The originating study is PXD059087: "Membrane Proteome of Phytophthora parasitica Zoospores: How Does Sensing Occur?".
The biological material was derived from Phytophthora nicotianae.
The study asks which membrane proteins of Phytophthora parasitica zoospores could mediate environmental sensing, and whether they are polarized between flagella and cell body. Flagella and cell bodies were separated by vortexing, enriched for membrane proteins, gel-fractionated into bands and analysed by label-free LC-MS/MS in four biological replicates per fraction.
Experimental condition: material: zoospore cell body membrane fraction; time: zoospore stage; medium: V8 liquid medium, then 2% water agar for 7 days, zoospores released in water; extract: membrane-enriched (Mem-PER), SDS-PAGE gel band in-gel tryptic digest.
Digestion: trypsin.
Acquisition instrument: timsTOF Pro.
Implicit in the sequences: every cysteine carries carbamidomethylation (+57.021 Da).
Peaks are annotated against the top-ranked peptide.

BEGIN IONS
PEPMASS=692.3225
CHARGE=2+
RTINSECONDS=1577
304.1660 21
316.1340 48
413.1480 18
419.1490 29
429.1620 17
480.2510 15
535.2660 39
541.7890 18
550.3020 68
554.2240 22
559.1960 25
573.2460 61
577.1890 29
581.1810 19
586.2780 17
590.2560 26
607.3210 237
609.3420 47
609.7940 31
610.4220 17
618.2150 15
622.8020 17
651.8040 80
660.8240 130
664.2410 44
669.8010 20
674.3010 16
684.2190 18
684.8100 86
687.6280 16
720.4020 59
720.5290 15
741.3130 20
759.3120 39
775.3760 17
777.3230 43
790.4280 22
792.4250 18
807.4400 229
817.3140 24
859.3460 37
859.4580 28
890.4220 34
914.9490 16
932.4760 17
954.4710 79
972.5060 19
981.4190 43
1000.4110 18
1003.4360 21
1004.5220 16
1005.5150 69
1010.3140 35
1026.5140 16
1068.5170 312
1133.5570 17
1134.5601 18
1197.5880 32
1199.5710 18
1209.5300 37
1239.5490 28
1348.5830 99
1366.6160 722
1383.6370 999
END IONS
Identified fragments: 304.1660 y2, 316.1340 b2, 413.1480 b3-NH3, 550.3020 y4, 559.1960 b4-H2O, 607.3210 y5, 664.2410 b5, 720.4020 y6, 759.3120 b6-H2O, 777.3230 b6, 807.4400 y7, 817.3140 b7-NH3, 954.4710 y8, 981.4190 b8, 1004.5220 y9-CH4SO, 1068.5170 y9, 1133.5570 y10-CH4SO, 1134.5601 y10-CH4SO 13C, 1209.5300 b10, 1383.6370 p
Best match: WENM[Oxidation]SIGFVER
Chance of being right: 99%
Modified residues: oxidation on M4
Chemical formula: C61H90N16O19S
Calculated monoisotopic mass: 1382.6289 Da
Matched intensity: 53%
Bond coverage: 9 of 10
Neutral mass: 1382.630 Da